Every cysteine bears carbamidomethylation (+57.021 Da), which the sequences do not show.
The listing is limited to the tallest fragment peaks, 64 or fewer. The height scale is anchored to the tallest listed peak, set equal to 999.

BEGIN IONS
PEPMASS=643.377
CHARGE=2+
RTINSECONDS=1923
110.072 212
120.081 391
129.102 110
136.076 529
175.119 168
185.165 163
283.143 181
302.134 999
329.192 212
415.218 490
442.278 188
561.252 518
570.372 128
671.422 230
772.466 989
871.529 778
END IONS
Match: SDVIVTTKLPGR (confidence 99%)
Modifications: none; Formula: C56H100N16O18; Calculated mass: 1284.7402 Da; Intensity explained: 67%; Observed mass: 1284.739 Da
Ion assignments: y1+ = 175.119, y3+ = 329.192, y4+ = 442.278, y5+ = 570.372, y6+ = 671.422, y7+ = 772.466, y8+ = 871.529, b3+ = 302.134, b4+ = 415.218

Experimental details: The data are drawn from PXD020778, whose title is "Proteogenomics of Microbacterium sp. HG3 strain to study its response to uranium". Organism of origin: Microbacterium sp. The proteins were cleaved with trypsin. The peptides were measured on Q Exactive HF.